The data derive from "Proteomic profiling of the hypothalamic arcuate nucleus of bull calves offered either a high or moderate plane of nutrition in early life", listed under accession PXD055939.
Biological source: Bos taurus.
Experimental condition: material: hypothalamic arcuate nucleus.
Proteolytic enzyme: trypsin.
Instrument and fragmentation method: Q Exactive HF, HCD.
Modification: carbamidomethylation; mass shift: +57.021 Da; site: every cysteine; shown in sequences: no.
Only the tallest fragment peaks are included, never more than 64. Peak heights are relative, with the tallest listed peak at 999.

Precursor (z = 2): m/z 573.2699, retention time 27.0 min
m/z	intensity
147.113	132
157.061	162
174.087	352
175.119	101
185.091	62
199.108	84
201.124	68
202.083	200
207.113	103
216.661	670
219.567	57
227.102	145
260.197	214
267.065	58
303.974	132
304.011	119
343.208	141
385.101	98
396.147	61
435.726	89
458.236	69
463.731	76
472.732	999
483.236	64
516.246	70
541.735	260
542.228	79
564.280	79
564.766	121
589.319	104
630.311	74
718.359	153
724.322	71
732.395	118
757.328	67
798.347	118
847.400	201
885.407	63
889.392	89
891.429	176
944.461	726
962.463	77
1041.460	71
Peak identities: 147.113 [y1], 260.197 [y2], 589.319 [y5], 718.359 [y6], 847.400 [y7], 944.461 [y8], 472.732 [y8^2], 516.246 [y9^2], 202.083 [b2], 463.731 [y8-18^2], 174.087 [a2], 564.766 [prec-17^2], 185.091 [internal SP], 199.108 [internal PE-28], 227.102 [internal PE]
Possible peptides:
  NSPEEEAELK, secure, 99%
Formula: C47H76N12O21 | Monoisotopic mass: 1144.5248 Da | Bonds covered: 7 of 9 | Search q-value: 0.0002 | Organism: Bos taurus | Residues whose order the peaks leave open: E6-E8